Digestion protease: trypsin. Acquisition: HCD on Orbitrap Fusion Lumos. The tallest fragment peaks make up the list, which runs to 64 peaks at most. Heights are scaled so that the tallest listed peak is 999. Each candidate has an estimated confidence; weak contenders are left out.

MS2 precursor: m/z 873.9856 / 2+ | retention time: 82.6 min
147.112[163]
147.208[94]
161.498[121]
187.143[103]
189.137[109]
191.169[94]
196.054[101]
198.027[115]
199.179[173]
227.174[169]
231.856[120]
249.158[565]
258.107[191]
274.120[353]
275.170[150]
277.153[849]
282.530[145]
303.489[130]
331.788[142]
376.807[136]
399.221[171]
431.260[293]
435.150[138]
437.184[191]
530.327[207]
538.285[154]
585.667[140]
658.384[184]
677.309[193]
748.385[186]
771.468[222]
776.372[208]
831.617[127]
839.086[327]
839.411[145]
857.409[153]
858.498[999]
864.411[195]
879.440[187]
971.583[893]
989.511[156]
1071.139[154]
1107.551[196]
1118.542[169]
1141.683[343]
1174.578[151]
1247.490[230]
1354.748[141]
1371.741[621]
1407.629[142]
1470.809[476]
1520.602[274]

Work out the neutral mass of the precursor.
That works out to 1745.957 Da: (m/z − 1.00728) × 2.

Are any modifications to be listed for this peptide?
Yes. Modification list: formylation on K13.

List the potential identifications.
IYVDDGLISLQVK(+27.99)QK (strong)

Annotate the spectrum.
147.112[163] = y(1)
147.208[94] = ?
161.498[121] = ?
187.143[103] = ?
189.137[109] = ?
191.169[94] = ?
196.054[101] = ?
198.027[115] = ?
199.179[173] = int LI-CO
227.174[169] = int LI
231.856[120] = ?
249.158[565] = a(2)
258.107[191] = ?
274.120[353] = ?
275.170[150] = y(2)
277.153[849] = b(2)
282.530[145] = ?
303.489[130] = ?
331.788[142] = ?
376.807[136] = ?
399.221[171] = int DGLI
431.260[293] = y(3)
435.150[138] = ?
437.184[191] = ?
530.327[207] = y(4)
538.285[154] = ?
585.667[140] = ?
658.384[184] = y(5)
677.309[193] = ?
748.385[186] = a(7)
771.468[222] = y(6)
776.372[208] = b(7)
831.617[127] = ?
839.086[327] = ?
839.411[145] = ?
857.409[153] = ?
858.498[999] = y(7)
864.411[195] = ?
879.440[187] = ?
971.583[893] = y(8)
989.511[156] = ?
1071.139[154] = ?
1107.551[196] = ?
1118.542[169] = ?
1141.683[343] = y(10)
1174.578[151] = ?
1247.490[230] = ?
1354.748[141] = ?
1371.741[621] = y(12)
1407.629[142] = ?
1470.809[476] = y(13)
1520.602[274] = ?

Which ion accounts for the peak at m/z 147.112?
m/z 147.112, ion y(1), the last residue (K), charge 1+.

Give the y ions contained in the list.
y1, y2, y3, y4, y5, y6, y7, y8, y10, y12 and y13.

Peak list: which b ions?
b2 and b7.

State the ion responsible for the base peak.
The ion y(7) gives the peak at m/z 858.498; it corresponds to the last 7 residues (SLQVKQK), charge 1+.